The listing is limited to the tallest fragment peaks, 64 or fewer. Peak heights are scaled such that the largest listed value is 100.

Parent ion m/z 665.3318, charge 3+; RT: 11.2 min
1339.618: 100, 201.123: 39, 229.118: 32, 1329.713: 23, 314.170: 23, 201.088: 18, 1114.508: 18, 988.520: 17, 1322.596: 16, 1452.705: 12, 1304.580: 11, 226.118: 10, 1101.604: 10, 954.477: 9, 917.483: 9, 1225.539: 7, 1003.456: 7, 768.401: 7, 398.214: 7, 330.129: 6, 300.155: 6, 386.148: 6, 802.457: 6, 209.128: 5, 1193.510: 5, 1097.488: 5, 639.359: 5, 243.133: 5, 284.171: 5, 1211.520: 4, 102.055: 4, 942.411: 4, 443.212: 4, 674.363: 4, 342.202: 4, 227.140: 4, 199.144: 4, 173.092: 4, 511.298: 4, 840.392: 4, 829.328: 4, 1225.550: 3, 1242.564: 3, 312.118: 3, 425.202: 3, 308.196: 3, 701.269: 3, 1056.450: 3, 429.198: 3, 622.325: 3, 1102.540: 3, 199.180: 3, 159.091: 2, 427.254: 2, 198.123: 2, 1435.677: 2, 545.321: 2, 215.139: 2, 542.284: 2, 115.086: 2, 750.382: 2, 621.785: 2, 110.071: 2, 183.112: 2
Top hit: VEAELLPQC(cam)WEQINHK (confidence 0.99)
Molecular formula: C88H136N24O27S
Theoretical neutral mass: 1992.9727 Da
Intensity explained: 73%
Bond coverage: 13 of 15
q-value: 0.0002
Precursor neutral mass: 1992.974 Da
Annotation:
284.171: y2
398.214: y3
511.298: y4
639.359: y5
768.401: y6
954.477: y7
1114.508: y8
1242.564: y9
621.785: y9^2+
1339.618: y10
1452.705: y11
229.118: b2
300.155: b3
429.198: b4
542.284: b5
622.325: y5-17
750.382: y6-18
1097.488: y8-17
1225.539: y9-17
1322.596: y10-17
1435.677: y11-17
201.123: a2
173.092: int. EA-28
198.123: int. PQ-28
201.088: int. EA
215.139: int. EL-28
226.118: int. PQ
243.133: int. EL
312.118: int. EAE-18
314.170: int. AEL
330.129: int. EAE
386.148: int. PQC(cam)
427.254: int. AELL
443.212: int. EAEL
701.269: int. PQC(cam)WE
829.328: int. PQC(cam)WEQ
102.055: imm(E)
110.071: imm(H)
159.091: imm(W)

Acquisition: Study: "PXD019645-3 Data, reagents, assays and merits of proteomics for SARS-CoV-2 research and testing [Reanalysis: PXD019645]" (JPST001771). Recorded for this sample: material: cells. Proteins were subjected to digestion with trypsin. MS instrument: Orbitrap Fusion Lumos.